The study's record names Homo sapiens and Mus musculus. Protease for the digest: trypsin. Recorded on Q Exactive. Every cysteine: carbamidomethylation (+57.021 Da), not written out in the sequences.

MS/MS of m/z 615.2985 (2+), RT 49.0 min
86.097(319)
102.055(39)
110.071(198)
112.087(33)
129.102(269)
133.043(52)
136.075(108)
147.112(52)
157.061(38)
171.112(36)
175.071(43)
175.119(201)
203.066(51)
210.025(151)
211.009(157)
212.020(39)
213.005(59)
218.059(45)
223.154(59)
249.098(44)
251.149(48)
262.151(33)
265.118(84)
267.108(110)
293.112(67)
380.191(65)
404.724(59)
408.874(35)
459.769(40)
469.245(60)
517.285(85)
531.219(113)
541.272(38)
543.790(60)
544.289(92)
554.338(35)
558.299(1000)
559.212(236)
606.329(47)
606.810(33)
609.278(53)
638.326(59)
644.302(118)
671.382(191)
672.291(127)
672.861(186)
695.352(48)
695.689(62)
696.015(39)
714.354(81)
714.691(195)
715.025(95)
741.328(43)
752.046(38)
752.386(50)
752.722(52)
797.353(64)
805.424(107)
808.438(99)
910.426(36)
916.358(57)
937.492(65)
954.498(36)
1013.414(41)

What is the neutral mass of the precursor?
The m/z less the proton mass (1.00728), all multiplied by 2, is 1228.582 Da.

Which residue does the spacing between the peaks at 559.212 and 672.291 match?
Measured gap 113.079 versus residue mass 113.084: a match to leucine or isoleucine (L/I).

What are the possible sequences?
YEEHIPGQTR
ID confidence: confident, 99%
Alternative assignments: nothing close

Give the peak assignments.
175.119	y1
558.299	y5
671.382	y6
808.438	y7
404.724	y7^2
469.245	y8^2
293.112	b2
559.212	b4
672.291	b5
541.272	y5-17
265.118	a2
531.219	a4
644.302	a5
223.154	internal HI-28
249.098	internal EH-18
251.149	internal HI
267.108	internal EH
380.191	internal EHI
86.097	imm L/I
102.055	imm E
110.071	imm H
112.087	imm R-17
136.075	imm Y

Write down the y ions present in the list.
y1, y5, y6, y7 and y8.

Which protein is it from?
Clustered mitochondria protein homolog (CLUH, O75153, Homo sapiens), residues 346 to 355; it is shared, with other genes numbering 1.

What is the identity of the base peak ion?
At m/z 558.299 the ion is y5, which denotes the last 5 residues (PGQTR), charge 1+.

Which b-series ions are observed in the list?
b2, b4 and b5.